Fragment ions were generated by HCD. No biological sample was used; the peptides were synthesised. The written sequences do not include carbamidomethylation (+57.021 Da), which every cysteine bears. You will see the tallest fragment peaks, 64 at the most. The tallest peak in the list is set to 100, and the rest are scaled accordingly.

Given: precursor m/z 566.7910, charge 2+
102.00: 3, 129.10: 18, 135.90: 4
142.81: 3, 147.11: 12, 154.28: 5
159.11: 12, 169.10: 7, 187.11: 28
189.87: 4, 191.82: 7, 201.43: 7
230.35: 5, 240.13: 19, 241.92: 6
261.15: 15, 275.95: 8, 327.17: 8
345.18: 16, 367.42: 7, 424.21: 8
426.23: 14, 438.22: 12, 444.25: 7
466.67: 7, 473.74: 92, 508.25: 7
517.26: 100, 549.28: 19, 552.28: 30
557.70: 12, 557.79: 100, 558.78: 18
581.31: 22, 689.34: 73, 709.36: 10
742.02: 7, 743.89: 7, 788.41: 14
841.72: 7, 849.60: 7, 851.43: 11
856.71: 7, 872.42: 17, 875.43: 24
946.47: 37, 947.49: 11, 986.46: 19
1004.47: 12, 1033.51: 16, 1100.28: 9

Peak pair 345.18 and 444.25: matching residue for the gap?
The difference is 99.07, which corresponds to valine (V), residue mass 99.07.

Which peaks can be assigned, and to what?
y1 +K: 147.11
y2 +N: 261.15
y3 +Y: 424.21
y4 +Q: 552.28
y5 +H: 689.34
y6 +V: 788.41
y7 +S: 875.43
y7(2+): 438.22
y8 +A: 946.47
y8(2+): 473.74
y9 +S: 1033.51
y9(2+): 517.26
b2 +VS: 187.11
b4 +AS: 345.18
b5 +V: 444.25
b6 +H: 581.31
b7 +Q: 709.36
b8 +Y: 872.42
b9 +N: 986.46
y1-H2O: 129.10
y9-H2O(2+): 508.25
b2-H2O: 169.10
b3-H2O: 240.13
b4-H2O: 327.17
b5-H2O: 426.23
a2: 159.11
parent-H2O(2+): 557.79

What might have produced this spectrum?
VSASVHQYNK, near certain, 99%

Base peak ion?
Ion: y9(2+). m/z: 517.26. Corresponds to the last 9 residues (SASVHQYNK), charge 2+.